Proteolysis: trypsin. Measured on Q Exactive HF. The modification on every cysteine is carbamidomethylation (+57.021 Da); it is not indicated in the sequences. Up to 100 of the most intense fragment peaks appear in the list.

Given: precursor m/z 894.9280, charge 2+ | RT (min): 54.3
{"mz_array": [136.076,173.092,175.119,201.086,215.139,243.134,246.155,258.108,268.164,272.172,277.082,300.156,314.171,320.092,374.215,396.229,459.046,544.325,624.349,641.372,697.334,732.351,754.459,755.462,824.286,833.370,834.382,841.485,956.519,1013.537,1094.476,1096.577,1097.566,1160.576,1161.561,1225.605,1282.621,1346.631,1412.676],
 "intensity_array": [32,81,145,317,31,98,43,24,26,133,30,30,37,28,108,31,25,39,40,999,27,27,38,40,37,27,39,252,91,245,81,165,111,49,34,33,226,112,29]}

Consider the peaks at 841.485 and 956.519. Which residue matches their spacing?
Here the gap is 115.034, a match for aspartate (D) with its residue mass of 115.027.

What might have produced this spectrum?
AELEGEM[Oxidation]GDSLPGLQAR 99%

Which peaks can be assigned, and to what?
641.372: y6+
201.086: b2+
841.485: y8+
1013.537: y10+
1096.577: y11-CH4SO+
175.119: y1+
1346.631: y13+
374.215: y3+
243.134: int(EL)
956.519: y9+
173.092: a2+
1160.576: y11+
246.155: y2+
624.349: y6-NH3+
544.325: y5+
754.459: y7+
314.171: b3+
215.139: int(EL-CO)
300.156: int(LEG)
320.092: int(M[Oxidation]GD)
268.164: int(LPG)

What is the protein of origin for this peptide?
Protein RecA (recA, A0A1I7N369, Hyphomicrobium facile), residues 163 to 179 (other genes whose proteins hold it: 1).